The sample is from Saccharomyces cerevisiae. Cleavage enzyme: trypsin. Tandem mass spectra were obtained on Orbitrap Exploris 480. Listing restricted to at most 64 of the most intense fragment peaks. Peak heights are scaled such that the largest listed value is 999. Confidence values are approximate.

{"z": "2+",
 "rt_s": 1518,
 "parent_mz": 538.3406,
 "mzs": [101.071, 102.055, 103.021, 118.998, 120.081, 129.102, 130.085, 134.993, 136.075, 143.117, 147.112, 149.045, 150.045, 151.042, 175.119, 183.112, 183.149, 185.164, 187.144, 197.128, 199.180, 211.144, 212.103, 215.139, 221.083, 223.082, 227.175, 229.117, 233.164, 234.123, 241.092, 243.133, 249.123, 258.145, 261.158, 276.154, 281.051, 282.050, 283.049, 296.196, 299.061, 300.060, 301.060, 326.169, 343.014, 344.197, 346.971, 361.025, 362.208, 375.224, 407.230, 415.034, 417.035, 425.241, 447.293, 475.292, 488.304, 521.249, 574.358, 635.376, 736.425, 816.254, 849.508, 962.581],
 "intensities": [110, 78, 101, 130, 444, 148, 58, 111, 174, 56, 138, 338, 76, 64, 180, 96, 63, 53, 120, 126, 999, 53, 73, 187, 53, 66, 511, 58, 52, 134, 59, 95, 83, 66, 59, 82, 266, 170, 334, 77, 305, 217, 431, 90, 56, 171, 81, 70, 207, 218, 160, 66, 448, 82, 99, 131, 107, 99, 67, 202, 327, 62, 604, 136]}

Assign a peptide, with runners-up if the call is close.
ILLTFIVEK
Conf.: firm

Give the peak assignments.
a2 199.18, y7 849.51, b2 227.18, F immonium 120.08, y6 736.43, y3 375.22, internal-LTF 362.21, y5 635.38, internal-LTF-H2O 344.20, y1-H2O 129.10, y1 147.11, y8 962.58, internal-LLTF 475.29, y4 488.30, y2 276.15, E immonium 102.06, y2-H2O 258.15, y1-NH3 130.09

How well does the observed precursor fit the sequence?
Calc. m/z 538.3417, error -2.1 ppm.

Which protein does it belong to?
Nucleolar complex protein 14 (NOP14, Q99207), residues 571 to 579.

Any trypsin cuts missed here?
None present.

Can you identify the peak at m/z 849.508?
The annotation at m/z 849.508 is y7, which stands for the last 7 residues (LTFIVEK), charge 1+.